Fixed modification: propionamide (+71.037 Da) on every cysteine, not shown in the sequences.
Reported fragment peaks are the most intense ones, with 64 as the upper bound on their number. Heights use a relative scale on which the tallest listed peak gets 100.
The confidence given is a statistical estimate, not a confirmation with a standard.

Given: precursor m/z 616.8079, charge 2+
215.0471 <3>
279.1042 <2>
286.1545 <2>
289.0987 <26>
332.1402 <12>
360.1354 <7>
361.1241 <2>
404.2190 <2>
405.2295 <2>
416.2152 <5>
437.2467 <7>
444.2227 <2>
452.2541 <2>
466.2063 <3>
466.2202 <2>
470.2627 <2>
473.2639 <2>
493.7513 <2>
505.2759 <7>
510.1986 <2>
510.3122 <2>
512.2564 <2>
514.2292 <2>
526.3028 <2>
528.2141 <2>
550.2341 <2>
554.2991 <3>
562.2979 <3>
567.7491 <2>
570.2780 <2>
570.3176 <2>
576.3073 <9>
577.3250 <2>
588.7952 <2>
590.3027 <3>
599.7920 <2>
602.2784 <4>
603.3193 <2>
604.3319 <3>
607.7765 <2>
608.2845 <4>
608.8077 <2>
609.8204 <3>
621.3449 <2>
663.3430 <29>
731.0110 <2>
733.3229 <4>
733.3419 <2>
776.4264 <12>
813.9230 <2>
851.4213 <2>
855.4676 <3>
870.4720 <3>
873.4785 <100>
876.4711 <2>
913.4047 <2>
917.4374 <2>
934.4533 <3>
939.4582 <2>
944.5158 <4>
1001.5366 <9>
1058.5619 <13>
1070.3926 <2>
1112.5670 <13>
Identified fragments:
404.22  y3+
505.28  y4+
576.31  y5+
663.34  y6+
776.43  y7+
873.48  y8+
437.25  y8++
944.52  y9+
1001.54  y10+
1058.56  y11+
289.10  b3+
360.14  b4+
570.28  b6+
286.15  y2-NH3+
855.47  y8-H2O+
332.14  a4+
608.28  parent-NH3++
470.26  int. PLSAT
Proposed peptides: {"CGGAPLSATTQR": 0.99}
Theoretical neutral mass: 1231.5979 Da
Precursor mass error: +2.7 ppm
Matched intensity: 69%
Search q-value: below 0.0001
Measured neutral mass: 1231.601 Da
Specificity: one end was not made by the enzyme
Residues the ladder does not order: T10-R12

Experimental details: In terms of species, the sample is from Homo sapiens. Sample conditions: material: cerebral cortex; clinical group: Alzheimer disease; extract: sarkosyl-insoluble fraction. The proteins were cleaved with trypsin. The mass spectrometer was timsTOF Pro.